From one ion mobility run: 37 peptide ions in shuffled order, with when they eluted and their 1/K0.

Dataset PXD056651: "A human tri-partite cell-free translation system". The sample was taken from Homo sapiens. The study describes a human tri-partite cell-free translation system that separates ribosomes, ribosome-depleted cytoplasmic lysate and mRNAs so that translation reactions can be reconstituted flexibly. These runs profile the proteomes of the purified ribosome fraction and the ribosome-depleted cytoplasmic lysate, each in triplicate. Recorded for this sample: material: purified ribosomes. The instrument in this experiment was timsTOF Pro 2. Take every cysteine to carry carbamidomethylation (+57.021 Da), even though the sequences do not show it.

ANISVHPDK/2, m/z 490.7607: 14.8 min, 1/K0 0.820
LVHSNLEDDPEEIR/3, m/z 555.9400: 39.6 min, 1/K0 0.817
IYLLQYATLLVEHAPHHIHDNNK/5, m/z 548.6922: 90.8 min, 1/K0 0.825
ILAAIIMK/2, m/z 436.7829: 70.4 min, 1/K0 0.780
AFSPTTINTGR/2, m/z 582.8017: 42.0 min, 1/K0 0.876
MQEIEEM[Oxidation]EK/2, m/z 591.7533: 19.4 min, 1/K0 0.879
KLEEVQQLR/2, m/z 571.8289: 25.8 min, 1/K0 0.878
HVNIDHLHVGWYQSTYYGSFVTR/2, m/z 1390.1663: 73.4 min, 1/K0 1.365
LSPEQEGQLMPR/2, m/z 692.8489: 49.6 min, 1/K0 0.948
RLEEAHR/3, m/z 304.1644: 7.4 min, 1/K0 0.637
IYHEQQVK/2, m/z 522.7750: 9.9 min, 1/K0 0.863
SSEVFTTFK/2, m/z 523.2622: 50.8 min, 1/K0 0.821
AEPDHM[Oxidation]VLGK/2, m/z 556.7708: 16.2 min, 1/K0 0.859
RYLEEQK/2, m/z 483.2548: 10.1 min, 1/K0 0.841
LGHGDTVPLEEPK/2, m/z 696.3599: 36.8 min, 1/K0 0.934
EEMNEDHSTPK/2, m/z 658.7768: 9.6 min, 1/K0 0.926
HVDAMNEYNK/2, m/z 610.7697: 15.4 min, 1/K0 0.883
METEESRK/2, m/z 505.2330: 8.7 min, 1/K0 0.804
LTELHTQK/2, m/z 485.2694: 12.0 min, 1/K0 0.844
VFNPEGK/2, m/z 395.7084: 20.0 min, 1/K0 0.731
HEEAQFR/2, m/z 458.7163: 10.0 min, 1/K0 0.788
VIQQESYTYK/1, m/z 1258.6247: 28.0 min, 1/K0 1.545
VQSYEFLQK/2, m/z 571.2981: 49.2 min, 1/K0 0.883
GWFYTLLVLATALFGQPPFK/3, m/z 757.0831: 107.6 min, 1/K0 1.022
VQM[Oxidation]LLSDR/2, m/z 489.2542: 31.3 min, 1/K0 0.845
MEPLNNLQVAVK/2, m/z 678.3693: 68.1 min, 1/K0 0.973
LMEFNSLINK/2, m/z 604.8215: 73.9 min, 1/K0 0.909
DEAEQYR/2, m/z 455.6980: 11.6 min, 1/K0 0.779
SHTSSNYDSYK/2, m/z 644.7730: 10.1 min, 1/K0 0.902
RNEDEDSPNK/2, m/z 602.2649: 5.5 min, 1/K0 0.863
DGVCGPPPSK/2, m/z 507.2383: 16.6 min, 1/K0 0.803
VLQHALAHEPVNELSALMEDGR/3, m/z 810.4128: 74.4 min, 1/K0 0.979
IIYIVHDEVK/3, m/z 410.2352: 46.9 min, 1/K0 0.763
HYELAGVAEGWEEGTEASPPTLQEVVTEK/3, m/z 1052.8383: 88.6 min, 1/K0 1.088
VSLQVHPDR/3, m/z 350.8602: 26.1 min, 1/K0 0.699
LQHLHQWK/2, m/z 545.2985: 14.8 min, 1/K0 0.875
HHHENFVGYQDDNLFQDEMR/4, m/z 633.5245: 58.5 min, 1/K0 0.879